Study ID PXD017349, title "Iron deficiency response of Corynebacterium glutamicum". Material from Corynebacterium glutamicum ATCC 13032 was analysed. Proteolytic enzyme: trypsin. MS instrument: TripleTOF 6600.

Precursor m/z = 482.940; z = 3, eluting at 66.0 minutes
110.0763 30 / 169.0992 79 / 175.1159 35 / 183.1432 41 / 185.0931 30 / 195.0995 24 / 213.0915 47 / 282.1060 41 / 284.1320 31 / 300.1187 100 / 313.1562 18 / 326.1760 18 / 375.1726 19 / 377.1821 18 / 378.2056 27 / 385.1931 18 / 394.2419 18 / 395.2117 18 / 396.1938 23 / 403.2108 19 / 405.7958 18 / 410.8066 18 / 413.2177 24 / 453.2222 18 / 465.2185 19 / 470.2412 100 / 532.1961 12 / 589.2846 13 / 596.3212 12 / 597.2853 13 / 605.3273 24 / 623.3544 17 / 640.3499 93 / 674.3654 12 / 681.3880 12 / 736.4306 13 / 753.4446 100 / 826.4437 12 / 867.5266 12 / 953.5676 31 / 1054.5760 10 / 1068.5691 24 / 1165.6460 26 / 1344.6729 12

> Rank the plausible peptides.
APLPDSILGIGHTR
Match probability: 99%

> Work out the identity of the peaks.
- 753.4446: y7
- 300.1187: int PDS
- 470.2412: y4
- 640.3499: y6
- 169.0992: b2
- 282.1060: int PDS-H2O
- 175.1159: y1
- 953.5676: y9
- 1165.6460: y11
- 413.2177: y3
- 1068.5691: y10
- 396.1938: y3-NH3
- 395.2117: y3-H2O
- 453.2222: y4-NH3

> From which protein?
Glutamine--fructose-6-phosphate aminotransferase [isomerizing] (glmS, Q8NND3), residues 67 to 80.